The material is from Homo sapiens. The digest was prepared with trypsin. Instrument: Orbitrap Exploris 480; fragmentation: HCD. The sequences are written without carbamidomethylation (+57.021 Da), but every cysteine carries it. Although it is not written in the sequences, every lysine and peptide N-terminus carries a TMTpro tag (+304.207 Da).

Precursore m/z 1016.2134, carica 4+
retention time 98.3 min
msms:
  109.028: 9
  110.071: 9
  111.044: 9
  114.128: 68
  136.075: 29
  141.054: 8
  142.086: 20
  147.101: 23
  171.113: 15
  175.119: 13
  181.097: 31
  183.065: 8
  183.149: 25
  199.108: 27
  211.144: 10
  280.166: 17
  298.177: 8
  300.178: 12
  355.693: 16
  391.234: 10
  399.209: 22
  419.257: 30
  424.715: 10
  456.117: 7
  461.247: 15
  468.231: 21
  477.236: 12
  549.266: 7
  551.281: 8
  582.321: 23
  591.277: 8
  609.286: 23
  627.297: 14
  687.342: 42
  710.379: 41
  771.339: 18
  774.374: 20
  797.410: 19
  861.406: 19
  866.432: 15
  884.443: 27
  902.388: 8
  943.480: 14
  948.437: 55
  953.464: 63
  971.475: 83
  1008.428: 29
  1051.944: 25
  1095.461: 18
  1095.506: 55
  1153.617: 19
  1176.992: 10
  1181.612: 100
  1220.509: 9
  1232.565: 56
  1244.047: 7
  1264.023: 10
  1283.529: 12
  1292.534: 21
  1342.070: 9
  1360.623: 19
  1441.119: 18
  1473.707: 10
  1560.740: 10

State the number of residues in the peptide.
Number of residues: 34.

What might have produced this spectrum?
NYQSSSPLPTVGSSYSSPDY[Phospho]SLQHFSSSPESQAR
Estimated probability: 99%
Next best: nothing close

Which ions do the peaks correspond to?
ion	m/z
H immonium	110.07
Y immonium	136.08
int PT-CO	171.11
y1	175.12
int PT-H2O	181.10
int PL-CO	183.15
int PT	199.11
int PL	211.14
int SPL-H2O	280.17
int SPL	298.18
b1	419.26
int PDY[Phospho]	456.12
y4	461.25
b2	582.32
y6	687.34
b3	710.38
y7	774.37
b4	797.41
y8	861.41
b5-H2O	866.43
b5	884.44
y15++	902.39
a6	943.48
y9	948.44
b6-H2O	953.46
b6	971.48
y17++	1008.43
y18++	1051.94
y19++	1095.46
y10	1095.51
a8	1153.62
y20++	1176.99
b8	1181.61
y21++	1220.51
y11	1232.57
y22++	1264.02
y23-H2O++	1283.53
y23++	1292.53
y24++	1342.07
y12	1360.62
y26++	1441.12
y13	1473.71
y14	1560.74

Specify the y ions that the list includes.
y1, y4, y6, y7, y8, y9, y10, y11, y12, y13, y14, y15, y17, y18, y19, y20, y21, y22, y23, y24 and y26.

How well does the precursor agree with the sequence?
The error is -1.1 ppm relative to the theoretical m/z of 1016.2145.

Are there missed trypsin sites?
None were missed.